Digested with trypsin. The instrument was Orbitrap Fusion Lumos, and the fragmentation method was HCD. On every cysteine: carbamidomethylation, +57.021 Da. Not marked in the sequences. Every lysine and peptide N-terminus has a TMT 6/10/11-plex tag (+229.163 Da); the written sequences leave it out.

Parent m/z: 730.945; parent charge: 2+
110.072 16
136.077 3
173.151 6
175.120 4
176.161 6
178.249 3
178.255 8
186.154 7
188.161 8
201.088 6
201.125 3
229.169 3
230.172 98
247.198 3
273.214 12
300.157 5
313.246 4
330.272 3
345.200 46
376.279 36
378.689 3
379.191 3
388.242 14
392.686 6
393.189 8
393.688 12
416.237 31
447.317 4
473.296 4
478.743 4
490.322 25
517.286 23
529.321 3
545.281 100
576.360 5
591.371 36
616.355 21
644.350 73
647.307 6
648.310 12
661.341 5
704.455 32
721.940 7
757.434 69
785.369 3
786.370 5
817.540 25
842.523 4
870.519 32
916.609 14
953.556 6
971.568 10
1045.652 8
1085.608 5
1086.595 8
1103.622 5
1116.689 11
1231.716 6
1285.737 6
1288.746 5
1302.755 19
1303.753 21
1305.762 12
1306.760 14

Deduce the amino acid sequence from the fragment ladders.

Precursor at m/z 730.945 and 2+, hence neutral mass 1459.875 Da.

y series read C-terminus first; origin at water plus a proton (19.018):
y1 376.279: +357.261 = K(+229.16)
y2 490.322: +114.043 = N
y3 591.371: +101.049 = T
y4 704.455: +113.084 = L/I
y5 817.540: +113.085 = L/I
y6 916.609: +99.069 = V
y7 1045.652: +129.043 = E
y8 1116.689: +71.037 = A
Subtract the last y ion from the whole peptide (MH+): 344.19 = D with the terminal +229.16

Series: b; read from: N-terminus; start: a proton (1.007):
b1 345.200: +344.193 = D with the terminal +229.16
b2 416.237: +71.037 = A
b3 545.281: +129.044 = E
b4 644.350: +99.069 = V
b5 757.434: +113.084 = L/I
b6 870.519: +113.085 = L/I
b7 971.568: +101.049 = T
b8 1085.608: +114.040 = N
From the final b ion to the full peptide (MH+, water subtracted): 357.26 = K(+229.16)

It matches DAEVLLTNK, which is 1459.865 Da by calculation. The mass differences alone cannot distinguish L from I.

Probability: 99%
Interpreted peaks: 376.279 is y(1), 490.322 is y(2), 591.371 is y(3), 704.455 is y(4), 817.540 is y(5), 916.609 is y(6), 1045.652 is y(7), 1116.689 is y(8), 345.200 is b(1), 416.237 is b(2), 545.281 is b(3), 644.350 is b(4), 757.434 is b(5), 870.519 is b(6), 971.568 is b(7), 1085.608 is b(8), 473.296 is y(2)-17, 953.556 is b(7)-18, 388.242 is a(2), 517.286 is a(3), 616.355 is a(4), 842.523 is a(6), 721.940 is precursor-18(2+), 201.088 is int. AE, 300.157 is int. AEV, 230.172 is cleaved tag